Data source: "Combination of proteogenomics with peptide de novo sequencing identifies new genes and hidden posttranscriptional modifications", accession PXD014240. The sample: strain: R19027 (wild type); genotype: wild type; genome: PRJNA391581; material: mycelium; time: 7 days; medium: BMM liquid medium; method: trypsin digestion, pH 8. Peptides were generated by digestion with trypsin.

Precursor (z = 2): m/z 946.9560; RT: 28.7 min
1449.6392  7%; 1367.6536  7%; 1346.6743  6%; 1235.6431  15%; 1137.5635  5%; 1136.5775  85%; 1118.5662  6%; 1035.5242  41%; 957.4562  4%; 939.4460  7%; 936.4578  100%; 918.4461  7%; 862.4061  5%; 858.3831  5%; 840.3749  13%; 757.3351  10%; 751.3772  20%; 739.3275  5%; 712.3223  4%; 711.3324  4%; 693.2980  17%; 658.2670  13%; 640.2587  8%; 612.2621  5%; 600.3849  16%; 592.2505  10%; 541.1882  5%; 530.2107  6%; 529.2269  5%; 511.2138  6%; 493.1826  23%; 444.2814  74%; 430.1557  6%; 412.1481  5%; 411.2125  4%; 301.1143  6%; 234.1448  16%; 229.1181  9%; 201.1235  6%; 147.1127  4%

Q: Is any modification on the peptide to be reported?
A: Yes, specifically trioxidation on C12.

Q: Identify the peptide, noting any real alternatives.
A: VEEGDQVTVGQC(triox)RPLSK
Match probability: 90%

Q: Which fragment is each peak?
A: 147.1127 y_1; 234.1448 y_2; 444.2814 y_4; 600.3849 y_5; 751.3772 y_6; 936.4578 y_8; 1035.5242 y_9; 1136.5775 y_10; 1235.6431 y_11; 229.1181 b_2; 530.2107 b_5; 658.2670 b_6; 757.3351 b_7; 858.3831 b_8; 957.4562 b_9; 1449.6392 b_13; 862.4061 y_7-NH3; 918.4461 y_8-H2O; 1118.5662 y_10-H2O; 1346.6743 y_12-NH3; 640.2587 b_6-H2O; 739.3275 b_7-H2O; 840.3749 b_8-H2O; 939.4460 b_9-H2O; 201.1235 a_2; 301.1143 int GDQ; 430.1557 int EGDQ; 493.1826 int GQC(triox)R

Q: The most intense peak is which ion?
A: m/z 936.4578 is labelled y_8, which refers to the last 8 residues (GQCRPLSK), charge 1+.

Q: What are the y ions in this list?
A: y1, y2, y4, y5, y6, y8, y9, y10 and y11.

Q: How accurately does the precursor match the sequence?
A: Against the calculated m/z of 946.9546, the error is +1.5 ppm.

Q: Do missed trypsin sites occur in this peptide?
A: Zero.